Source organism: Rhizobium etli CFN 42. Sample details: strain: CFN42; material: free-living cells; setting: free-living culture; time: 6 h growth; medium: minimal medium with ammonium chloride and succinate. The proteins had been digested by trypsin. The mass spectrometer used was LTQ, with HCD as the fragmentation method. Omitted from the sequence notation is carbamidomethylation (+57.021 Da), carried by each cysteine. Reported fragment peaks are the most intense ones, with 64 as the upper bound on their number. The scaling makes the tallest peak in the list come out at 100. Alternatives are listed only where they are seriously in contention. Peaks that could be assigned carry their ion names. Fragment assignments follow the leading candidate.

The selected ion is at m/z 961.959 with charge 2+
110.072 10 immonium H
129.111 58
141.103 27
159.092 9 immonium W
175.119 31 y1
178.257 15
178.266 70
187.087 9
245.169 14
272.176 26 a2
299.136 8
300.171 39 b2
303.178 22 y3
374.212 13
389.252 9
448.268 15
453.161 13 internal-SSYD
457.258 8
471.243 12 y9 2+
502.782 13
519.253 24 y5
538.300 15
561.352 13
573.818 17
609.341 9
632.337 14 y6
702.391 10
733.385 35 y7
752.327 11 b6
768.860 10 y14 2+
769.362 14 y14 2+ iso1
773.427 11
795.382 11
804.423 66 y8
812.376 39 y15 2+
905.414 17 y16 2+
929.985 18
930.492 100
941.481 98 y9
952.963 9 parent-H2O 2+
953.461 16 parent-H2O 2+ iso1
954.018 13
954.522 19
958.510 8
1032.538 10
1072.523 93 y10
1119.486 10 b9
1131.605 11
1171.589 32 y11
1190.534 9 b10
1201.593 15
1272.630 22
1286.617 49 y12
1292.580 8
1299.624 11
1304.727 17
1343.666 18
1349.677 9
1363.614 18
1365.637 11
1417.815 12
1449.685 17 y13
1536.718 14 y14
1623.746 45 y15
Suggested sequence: LWSSYDVMHATISEGAR (prob. 99%)
Modifications: none; Formula: C84H127N23O27S; Theoretical neutral mass: 1921.8992 Da; Bond coverage: 14 of 16; Source protein: 2-dehydro-3-deoxygluconokinase protein (kdgK, Q2K5L8); Residues: 159-175; Organism: Rhizobium etli; Observed mass: 1921.903 Da; Order not shown by the fragments: S13-E14, G15-A16